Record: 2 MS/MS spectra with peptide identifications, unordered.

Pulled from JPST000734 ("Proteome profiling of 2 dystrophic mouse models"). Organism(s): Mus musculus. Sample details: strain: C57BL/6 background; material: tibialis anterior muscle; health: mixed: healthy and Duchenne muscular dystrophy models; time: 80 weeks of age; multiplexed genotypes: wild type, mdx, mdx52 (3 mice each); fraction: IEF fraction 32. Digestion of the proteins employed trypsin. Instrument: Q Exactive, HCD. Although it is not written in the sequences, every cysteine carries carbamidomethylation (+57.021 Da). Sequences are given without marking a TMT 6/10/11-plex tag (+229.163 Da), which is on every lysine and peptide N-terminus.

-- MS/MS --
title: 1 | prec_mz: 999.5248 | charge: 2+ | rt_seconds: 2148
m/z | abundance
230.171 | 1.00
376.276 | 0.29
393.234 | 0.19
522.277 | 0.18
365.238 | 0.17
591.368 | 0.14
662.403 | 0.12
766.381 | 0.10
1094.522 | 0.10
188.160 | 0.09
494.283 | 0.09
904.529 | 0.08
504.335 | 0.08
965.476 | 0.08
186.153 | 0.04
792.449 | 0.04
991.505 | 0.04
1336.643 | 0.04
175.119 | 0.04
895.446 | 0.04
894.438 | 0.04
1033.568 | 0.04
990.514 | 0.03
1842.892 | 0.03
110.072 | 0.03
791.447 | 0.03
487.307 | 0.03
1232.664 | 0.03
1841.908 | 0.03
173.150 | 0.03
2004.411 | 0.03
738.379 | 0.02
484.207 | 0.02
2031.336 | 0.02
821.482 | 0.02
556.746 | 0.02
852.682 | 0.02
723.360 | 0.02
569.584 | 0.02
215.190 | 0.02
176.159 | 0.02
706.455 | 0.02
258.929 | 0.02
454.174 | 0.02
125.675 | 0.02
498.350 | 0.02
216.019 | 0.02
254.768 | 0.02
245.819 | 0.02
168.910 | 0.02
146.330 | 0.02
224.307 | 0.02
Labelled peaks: tag ion 230.17, a_1 365.24, y_1 376.28, b_1 393.23, y_2-NH3 487.31, a_2 494.28, y_2 504.34, b_2 522.28, y_3 591.37, y_4 662.40, b_4 766.38, y_5 791.45, b_5 894.44, b_5 iso1 895.45, y_6 904.53, b_6 965.48, precursor-H2O^2+ 990.51, y_7 1033.57, b_7 1094.52, y_9 1232.66, b_9 1336.64
Best match: YEE(me)TQAELEASQK, 0.85
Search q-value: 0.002
Observed mass: 1997.035 Da

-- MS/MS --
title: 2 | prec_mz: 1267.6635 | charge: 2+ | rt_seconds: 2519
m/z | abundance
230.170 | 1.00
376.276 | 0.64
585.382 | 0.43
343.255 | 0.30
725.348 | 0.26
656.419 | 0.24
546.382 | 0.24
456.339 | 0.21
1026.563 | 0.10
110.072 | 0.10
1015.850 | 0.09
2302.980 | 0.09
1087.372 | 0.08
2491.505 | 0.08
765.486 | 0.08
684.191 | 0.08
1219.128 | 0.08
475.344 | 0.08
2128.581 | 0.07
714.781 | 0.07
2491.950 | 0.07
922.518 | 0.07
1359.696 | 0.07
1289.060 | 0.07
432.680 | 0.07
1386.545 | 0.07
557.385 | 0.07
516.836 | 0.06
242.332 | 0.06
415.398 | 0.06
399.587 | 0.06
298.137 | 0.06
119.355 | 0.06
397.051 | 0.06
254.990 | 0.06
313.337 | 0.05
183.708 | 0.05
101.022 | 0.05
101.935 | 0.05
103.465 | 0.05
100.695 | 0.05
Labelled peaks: immonium H 110.07, tag ion 230.17, b_1 343.26, y_1 376.28, b_2 456.34, y_2 475.34, y_3 546.38, a_3 557.39, b_3 585.38, b_4 656.42, b_6 922.52, y_7 1026.56
Best match: LLEAHEEQNVDSYTEAVK selected as M+1, 0.95
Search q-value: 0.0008
Observed mass: 2533.312 Da (M+1 peak)